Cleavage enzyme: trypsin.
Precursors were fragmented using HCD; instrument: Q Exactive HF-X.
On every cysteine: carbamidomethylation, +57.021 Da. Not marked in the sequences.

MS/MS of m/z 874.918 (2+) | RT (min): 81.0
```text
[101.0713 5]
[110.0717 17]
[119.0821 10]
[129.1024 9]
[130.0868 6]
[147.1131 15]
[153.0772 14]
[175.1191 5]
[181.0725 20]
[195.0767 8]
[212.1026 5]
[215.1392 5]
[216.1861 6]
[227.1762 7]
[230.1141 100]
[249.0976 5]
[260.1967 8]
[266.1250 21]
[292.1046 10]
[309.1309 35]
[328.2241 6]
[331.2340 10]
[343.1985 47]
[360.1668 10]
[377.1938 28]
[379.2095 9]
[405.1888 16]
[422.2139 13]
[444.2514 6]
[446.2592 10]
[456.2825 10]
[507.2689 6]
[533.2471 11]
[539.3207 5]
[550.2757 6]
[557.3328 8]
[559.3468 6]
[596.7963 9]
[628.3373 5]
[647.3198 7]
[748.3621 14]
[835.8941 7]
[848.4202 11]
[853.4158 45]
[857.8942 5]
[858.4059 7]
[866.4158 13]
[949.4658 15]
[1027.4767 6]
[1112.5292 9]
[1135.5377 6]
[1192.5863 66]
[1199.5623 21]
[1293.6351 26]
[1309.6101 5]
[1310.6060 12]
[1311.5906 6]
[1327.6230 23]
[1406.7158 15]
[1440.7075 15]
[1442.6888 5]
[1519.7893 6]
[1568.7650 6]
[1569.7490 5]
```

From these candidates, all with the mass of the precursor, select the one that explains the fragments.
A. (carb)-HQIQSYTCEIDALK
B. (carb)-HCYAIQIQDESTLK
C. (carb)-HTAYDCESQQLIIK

A fits best. Series b and y, matched ions: 16 for A, 4 for B and 4 for C.

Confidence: probable
Marked peaks: 101.0713 = Imm-Q, 110.0717 = Imm-H, 129.1024 = y1-H2O, 130.0868 = y1-NH3, 147.1131 = y1, 153.0772 = a1, 181.0725 = b1, 260.1967 = y2, 292.1046 = b2-NH3, 309.1309 = b2, 331.2340 = y3, 405.1888 = b3-NH3, 422.2139 = b3, 446.2592 = y4, 533.2471 = b4-NH3, 550.2757 = b4, 559.3468 = y5, 848.4202 = y7, 949.4658 = y8, 1112.5292 = y9, 1199.5623 = y10, 1309.6101 = y11-H2O, 1310.6060 = y11-NH3, 1327.6230 = y11, 1440.7075 = y12, 1568.7650 = y13